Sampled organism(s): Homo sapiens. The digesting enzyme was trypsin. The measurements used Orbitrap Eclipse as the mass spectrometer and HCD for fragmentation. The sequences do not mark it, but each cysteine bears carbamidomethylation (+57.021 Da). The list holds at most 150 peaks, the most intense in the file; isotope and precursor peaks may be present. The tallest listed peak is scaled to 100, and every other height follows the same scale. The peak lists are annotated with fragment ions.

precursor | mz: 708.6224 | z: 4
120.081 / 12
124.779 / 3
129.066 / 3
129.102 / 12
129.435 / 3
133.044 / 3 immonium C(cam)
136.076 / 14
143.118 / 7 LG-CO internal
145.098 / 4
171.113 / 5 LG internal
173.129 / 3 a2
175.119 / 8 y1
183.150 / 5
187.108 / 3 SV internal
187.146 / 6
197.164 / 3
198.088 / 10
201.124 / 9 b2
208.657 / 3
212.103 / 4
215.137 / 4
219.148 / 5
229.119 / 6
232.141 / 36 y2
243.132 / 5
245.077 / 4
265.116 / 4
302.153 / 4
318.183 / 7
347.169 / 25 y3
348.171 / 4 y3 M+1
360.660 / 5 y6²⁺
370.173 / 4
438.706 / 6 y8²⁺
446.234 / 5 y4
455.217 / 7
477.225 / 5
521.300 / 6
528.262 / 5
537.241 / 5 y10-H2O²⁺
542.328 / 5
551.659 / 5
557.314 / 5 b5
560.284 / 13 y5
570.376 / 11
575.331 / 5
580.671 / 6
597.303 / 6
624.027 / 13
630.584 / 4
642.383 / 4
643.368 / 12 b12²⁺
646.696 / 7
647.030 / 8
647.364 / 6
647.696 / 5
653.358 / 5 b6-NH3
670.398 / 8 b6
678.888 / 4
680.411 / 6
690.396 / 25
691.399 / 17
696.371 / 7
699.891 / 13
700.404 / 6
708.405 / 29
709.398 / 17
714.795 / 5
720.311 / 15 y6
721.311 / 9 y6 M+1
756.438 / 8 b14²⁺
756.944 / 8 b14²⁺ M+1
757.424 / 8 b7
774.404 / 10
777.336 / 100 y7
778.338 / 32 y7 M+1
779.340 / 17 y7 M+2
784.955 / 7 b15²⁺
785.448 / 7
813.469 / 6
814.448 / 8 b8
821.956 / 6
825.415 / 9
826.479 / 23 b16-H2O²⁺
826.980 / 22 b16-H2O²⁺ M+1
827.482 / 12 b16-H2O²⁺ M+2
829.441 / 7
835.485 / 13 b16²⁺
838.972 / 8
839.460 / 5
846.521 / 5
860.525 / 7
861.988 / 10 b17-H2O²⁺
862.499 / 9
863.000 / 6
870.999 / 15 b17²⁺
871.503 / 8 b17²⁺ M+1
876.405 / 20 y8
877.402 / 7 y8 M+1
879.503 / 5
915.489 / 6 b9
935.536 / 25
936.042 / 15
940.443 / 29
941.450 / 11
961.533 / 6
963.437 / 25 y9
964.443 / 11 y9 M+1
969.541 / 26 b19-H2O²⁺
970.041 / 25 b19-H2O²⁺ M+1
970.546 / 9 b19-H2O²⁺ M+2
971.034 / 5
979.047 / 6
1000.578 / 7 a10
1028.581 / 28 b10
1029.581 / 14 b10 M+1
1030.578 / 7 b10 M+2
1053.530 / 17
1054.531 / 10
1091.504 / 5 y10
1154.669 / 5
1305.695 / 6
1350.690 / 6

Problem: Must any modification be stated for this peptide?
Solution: Modifications to report: none.

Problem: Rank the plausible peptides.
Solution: SLARELSGTIKEILGTAQSVGCNVDGR (99%)
Looks chimeric with: AGQPLQLLDASWYLPKLGR/3 at m/z 709.40, with 129.07 b2, 570.38 y5, 708.41 b7, 846.52 y7, 1305.70 y11